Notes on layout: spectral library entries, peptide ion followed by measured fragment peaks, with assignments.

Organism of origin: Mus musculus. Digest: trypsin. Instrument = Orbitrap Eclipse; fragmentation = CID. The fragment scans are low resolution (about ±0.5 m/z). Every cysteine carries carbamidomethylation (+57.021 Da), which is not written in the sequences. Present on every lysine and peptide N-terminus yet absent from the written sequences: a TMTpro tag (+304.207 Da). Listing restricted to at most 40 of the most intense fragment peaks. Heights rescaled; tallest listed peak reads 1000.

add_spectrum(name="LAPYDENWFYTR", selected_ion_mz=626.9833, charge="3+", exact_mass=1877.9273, ms2={
    276.1: (117, "y2"),
    293.8: 65,
    376.2: 111,
    418.2: (68, "b1"),
    439.3: (350, "y3"),
    440.4: (139, "y3 13C"),
    489.4: (644, "b2"),
    490.6: (123, "b2 13C"),
    497.3: (81, "b6++"),
    500.1: 91,
    554.5: (75, "b7++"),
    557.4: 61,
    565.8: (56, "y8++"),
    586.4: (584, "b3 or y4"),
    587.5: 208,
    615.6: 952,
    616.4: 100,
    619.6: 76,
    621.5: 108,
    638.7: 66,
    647.6: (1000, "b8++ or y9++"),
    687.9: 137,
    696.2: (167, "y10++"),
    712.3: 87,
    721.1: (420, "b9++"),
    749.5: (143, "b4"),
    750.4: 118,
    772.4: (230, "y5"),
    773.5: (139, "y5 13C"),
    802.8: (218, "b10++"),
    852.9: 56,
    853.4: (129, "b11++"),
    864.5: (160, "b5"),
    865.8: 84,
    886.4: (167, "y6"),
    887.5: (92, "y6 13C"),
    993.4: (75, "b6"),
    1098.6: 63,
    1107.5: (164, "b7"),
    1108.6: (104, "b7 13C")
})
Certainty: firm, 99%